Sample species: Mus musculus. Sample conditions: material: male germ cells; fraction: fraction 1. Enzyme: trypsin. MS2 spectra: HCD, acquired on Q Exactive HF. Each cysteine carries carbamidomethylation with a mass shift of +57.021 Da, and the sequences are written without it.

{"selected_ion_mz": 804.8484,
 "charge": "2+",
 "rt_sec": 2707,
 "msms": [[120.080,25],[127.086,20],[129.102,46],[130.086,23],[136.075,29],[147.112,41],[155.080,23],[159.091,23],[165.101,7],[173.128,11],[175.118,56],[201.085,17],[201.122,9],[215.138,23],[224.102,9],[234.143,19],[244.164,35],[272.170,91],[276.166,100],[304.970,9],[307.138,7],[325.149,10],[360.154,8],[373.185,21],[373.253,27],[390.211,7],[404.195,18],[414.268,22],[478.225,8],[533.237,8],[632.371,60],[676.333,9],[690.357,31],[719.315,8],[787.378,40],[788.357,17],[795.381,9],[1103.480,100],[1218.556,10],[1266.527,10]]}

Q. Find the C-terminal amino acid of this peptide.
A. Lysine, written K.

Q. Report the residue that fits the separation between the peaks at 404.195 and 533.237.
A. The residue matching the gap of 129.042 is glutamate (E), residue mass 129.043.

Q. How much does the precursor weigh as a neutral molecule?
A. 1607.682 Da. Working: subtract the proton mass 1.00728 from the m/z, then multiply by 2.

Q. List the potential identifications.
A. GPSTYPASEWECPK (confidence 0.99)

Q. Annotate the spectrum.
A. y1 147.112, y2 244.164, y3 404.195, y4 533.237, y5 719.315, y9 1103.480, y10 1266.527, b2 155.080, y1-H2O 129.102, y1-NH3 130.086, b3-H2O 224.102, b4-H2O 325.149, a2 127.086, immonium Y 136.075, immonium W 159.091